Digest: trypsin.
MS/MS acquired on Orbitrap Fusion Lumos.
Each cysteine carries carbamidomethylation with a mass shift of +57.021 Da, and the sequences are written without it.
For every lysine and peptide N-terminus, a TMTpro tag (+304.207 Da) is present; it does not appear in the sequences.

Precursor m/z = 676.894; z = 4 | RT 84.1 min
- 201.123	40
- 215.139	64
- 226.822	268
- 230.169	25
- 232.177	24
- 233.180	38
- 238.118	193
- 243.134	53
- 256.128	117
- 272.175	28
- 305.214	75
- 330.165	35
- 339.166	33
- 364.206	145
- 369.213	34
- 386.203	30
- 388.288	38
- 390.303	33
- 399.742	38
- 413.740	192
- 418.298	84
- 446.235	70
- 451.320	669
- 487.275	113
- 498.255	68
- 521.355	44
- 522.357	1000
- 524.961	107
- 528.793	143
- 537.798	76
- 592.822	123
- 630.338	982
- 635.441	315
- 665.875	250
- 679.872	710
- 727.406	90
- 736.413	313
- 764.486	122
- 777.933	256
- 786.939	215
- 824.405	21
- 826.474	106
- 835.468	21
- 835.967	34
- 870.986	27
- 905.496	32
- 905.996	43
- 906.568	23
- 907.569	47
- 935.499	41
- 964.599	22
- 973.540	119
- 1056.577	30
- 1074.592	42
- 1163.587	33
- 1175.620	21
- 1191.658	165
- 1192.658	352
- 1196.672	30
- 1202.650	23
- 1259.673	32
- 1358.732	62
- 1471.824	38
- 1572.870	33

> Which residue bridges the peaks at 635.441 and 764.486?
The gap amounts to 129.045; the matching residue is glutamate (E) at residue mass 129.043.

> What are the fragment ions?
y1 +K at 451.320 | y2 +A at 522.357 | y3 +I at 635.441 | y4 +E at 764.486 | y6 +SL at 964.599 | b1 +L at 418.298 | b4 +GHD at 727.406 | b4(2+) at 364.206 | b5 +V at 826.474 | b5(2+) at 413.740 | b6 +F at 973.540 | b6(2+) at 487.275 | b7 +T at 1074.592 | b7(2+) at 537.798 | b8 +Q at 1202.650 | b9 +G at 1259.673 | b9(2+) at 630.338 | b10 +V at 1358.732 | b10(2+) at 679.872 | b11 +I at 1471.824 | b11(2+) at 736.413 | b12 +T at 1572.870 | b12(2+) at 786.939 | b13(2+) +P at 835.468 | b14(2+) +A at 870.986 | b7-H2O at 1056.577 | b7-H2O(2+) at 528.793 | b8-H2O(2+) at 592.822 | b12-H2O(2+) at 777.933 | b15-H2O(2+) at 905.496 | a1 at 390.303 | int(SL) at 201.123 | int(IT) at 215.139 | int(PAS-H2O) at 238.118 | int(LE) at 243.134 | int(PAS) at 256.128 | int(SLE) at 330.165 | int(PASL) at 369.213 | int(TQGV) at 386.203 | int(PASLE) at 498.255 | cleaved tag at 305.214 | b13(2+) 13C at 835.967 | b15-H2O(2+) 13C at 905.996

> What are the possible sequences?
LGHDVFTQGVITPASLEIAK, 0.99

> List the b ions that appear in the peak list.
b1, b4, b5, b6, b7, b8, b9, b10, b11, b12, b13 and b14.

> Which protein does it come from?
Ppx protein (ppx, Q6MP50), residues 56 to 75.